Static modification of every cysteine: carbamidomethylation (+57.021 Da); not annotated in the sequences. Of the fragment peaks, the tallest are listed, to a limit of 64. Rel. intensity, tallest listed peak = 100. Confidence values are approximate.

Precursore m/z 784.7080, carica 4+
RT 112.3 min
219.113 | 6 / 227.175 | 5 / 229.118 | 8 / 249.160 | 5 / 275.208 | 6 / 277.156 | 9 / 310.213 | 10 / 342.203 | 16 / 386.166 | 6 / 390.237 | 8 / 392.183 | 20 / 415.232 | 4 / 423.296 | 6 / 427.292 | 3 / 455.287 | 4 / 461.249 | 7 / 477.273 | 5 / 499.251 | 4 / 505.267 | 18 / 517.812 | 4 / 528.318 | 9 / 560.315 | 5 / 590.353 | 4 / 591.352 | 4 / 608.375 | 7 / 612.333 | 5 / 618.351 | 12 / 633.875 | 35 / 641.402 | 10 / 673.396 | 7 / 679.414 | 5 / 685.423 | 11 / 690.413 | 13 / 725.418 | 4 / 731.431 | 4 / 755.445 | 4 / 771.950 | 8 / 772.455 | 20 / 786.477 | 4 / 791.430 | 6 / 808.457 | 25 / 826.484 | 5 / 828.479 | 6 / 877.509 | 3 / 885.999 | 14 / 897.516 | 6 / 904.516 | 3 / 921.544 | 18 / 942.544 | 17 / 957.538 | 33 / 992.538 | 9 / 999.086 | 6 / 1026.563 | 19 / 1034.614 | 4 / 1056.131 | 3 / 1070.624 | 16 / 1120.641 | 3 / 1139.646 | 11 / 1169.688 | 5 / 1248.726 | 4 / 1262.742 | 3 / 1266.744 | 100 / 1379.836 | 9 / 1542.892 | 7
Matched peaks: y2 +KK 275.208, y3 +D 390.237, y6 +PVV 685.423, y7 +S 772.455, y9 +GQ 957.538, y10 +I 1070.624, y11 +V 1169.688, y12 +P 1266.744, y12²⁺ 633.875, y13 +L 1379.836, y13²⁺ 690.413, y14 +Y 1542.892, y14²⁺ 771.950, y16²⁺ +DI 885.999, y17²⁺ +I 942.544, y18²⁺ +I 999.086, b2 +FA 219.113, b4 +PV 415.232, b5 +L 528.318, b6 +I 641.402, b7 +N 755.445, b8 +A 826.484, b9 +A 897.516, b10 +E 1026.563, b11 +I 1139.646, y12-H2O 1248.726, internal-LI 227.175, internal-ID 229.118, internal-IY-CO 249.160, internal-IY 277.156, internal-PVL 310.213, internal-IID 342.203, internal-NAAE 386.166, internal-DIY 392.183, internal-PVLI 423.296, internal-IIID 455.287, internal-IDIY 505.267, internal-PVLINA 608.375
Match: FAPVLINAAEIIIDIYLPVIGQSPVVDKK (confidence 99%)
Formula: C149H243N33O40 | Calculated monoisotopic mass: 3134.7995 Da | Mass error: +1.1 ppm | Intensity explained: 76% | Bond coverage: 21 of 28 | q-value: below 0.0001 | Organism: Homo sapiens | Neutral mass: 3134.803 Da

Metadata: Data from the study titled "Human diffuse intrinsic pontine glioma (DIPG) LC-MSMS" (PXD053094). Taxon: Homo sapiens. Sample conditions: material: anti-Flag immunoprecipitate from whole-cell lysate; extract: Flag affinity pull-down, SDS-PAGE gel bands. Proteolytic enzyme: trypsin. The measurements used Q Exactive HF as the mass spectrometer and HCD for fragmentation.